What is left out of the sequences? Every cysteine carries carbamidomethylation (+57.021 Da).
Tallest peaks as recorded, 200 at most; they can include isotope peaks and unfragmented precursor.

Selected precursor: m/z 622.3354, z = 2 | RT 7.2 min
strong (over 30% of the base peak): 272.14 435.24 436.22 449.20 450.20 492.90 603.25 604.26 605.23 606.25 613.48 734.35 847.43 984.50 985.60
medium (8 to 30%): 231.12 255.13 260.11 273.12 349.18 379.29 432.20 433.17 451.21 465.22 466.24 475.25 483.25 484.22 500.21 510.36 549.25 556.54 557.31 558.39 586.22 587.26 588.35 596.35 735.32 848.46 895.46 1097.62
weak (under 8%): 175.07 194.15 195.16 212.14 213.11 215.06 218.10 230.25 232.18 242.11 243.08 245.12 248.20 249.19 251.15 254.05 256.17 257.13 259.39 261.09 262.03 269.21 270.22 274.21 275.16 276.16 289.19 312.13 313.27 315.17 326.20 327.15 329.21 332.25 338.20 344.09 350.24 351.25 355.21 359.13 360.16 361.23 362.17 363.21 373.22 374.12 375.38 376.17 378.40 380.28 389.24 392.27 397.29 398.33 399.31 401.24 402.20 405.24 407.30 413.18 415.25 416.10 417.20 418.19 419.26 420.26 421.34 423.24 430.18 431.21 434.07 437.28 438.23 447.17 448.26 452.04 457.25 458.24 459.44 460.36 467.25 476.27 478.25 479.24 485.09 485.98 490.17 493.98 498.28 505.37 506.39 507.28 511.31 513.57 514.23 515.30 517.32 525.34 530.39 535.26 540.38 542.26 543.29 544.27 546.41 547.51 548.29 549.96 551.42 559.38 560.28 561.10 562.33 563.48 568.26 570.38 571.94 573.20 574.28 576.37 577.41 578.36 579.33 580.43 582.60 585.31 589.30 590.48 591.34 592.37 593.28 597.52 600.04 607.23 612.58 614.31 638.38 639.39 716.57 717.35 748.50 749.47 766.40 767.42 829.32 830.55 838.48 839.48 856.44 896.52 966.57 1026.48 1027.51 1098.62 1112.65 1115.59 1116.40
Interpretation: MKHIKQEMAK
Assignment confidence: confident
Alternatives: nothing close
Modifications: none
Molecular formula: C53H94N16O14S2
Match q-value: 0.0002
Protein's organism: Rattus norvegicus
Measured neutral mass: 1242.656 Da
Residues whose order the peaks leave open: none
Ion assignments:
* 218.10 = y2
* 242.11 = b2-H2O
* 260.11 = b2
* 349.18 = y3
* 379.29 = b3-H2O
* 478.25 = y4
* 479.24 = y4 M+1
* 492.90 = y8 2+
* 510.36 = b4
* 511.31 = b4 M+1
* 549.25 = b9 2+
* 557.31 = y9 2+
* 606.25 = y5
* 607.23 = y5 M+1
* 613.48 = parent-H2O 2+
* 638.38 = b5
* 639.39 = b5 M+1
* 734.35 = y6
* 735.32 = y6 M+1
* 766.40 = b6
* 847.43 = y7
* 848.46 = y7 M+1
* 895.46 = b7
* 896.52 = b7 M+1
* 984.50 = y8
* 985.60 = y8 M+1
* 1026.48 = b8
* 1097.62 = b9
* 1098.62 = b9 M+1

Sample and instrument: Derived from Rattus norvegicus. The study tests whether topical eye drops of DHED, a retina-targeted prodrug of 17β-estradiol, protect visual function and the retinal proteome after optic nerve crush in ovariectomized middle-aged female Brown Norway rats. Retinas from crushed and contralateral eyes of sham-operated rats, crushed eyes of ovariectomized rats given DHED or vehicle, and retinas of young intact females as a reference were analysed by label-free shotgun proteomics. Proteins were proteolysed with trypsin. Instrument for these spectra: LTQ Orbitrap Velos. MS2 resolution: low (0.5 m/z tolerance).